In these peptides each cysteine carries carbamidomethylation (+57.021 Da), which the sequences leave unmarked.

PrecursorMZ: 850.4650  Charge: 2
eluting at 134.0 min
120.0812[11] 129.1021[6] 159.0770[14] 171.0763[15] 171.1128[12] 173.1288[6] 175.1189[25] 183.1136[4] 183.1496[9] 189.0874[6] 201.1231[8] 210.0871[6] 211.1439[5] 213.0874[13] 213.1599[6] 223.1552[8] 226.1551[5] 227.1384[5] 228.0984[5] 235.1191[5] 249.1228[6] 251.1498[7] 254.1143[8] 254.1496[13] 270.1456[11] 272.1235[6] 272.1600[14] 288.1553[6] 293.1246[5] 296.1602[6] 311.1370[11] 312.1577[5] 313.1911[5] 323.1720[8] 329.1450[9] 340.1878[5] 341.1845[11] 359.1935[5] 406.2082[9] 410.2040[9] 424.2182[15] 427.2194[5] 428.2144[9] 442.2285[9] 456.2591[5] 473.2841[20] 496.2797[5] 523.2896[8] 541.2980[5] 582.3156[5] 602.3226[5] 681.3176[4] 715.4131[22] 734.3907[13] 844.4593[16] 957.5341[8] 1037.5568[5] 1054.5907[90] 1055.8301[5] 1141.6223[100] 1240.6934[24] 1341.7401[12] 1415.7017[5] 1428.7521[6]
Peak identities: 175.12 [y1], 473.28 [y4], 602.32 [y5], 715.41 [y6], 844.46 [y7], 957.53 [y8], 1054.59 [y9], 1141.62 [y10], 1240.69 [y11], 1341.74 [y12], 171.11 [b2], 272.16 [b3], 359.19 [b4], 456.26 [y4-NH3], 1037.56 [y9-NH3], 254.15 [b3-H2O], 341.18 [b4-H2O], 442.23 [b5-H2O], 541.30 [b6-H2O], 159.08 [int. GT], 171.08 [int. TS-H2O], 173.13 [int. TV-CO], 183.11 [int. TV-H2O], 183.15 [int. PI-CO], 189.09 [int. TS], 201.12 [int. TV], 211.14 [int. PI], 270.15 [int. STV-H2O], 288.16 [int. STV], 340.19 [int. PIE], 427.22 [int. SPIE], 428.21 [int. LENA], 582.32 [int. PIELE]
Sequences that fit:
* LGTSTVSPIELENAIR	near certain
Modifications: none
Formula: C73H126N20O26
Mass error: +0.1 ppm
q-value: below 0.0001
Taxon: Proteus mirabilis
Neutral mass: 1698.915 Da

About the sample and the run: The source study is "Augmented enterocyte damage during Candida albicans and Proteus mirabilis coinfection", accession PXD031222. The study's record names Candida albicans and Proteus mirabilis HI4320. Sample conditions: strain: HI4320; medium: KBM cell culture medium; treatment: none (unconditioned medium); time: 5 h. Cleaved with trypsin. Data acquired on Q Exactive HF.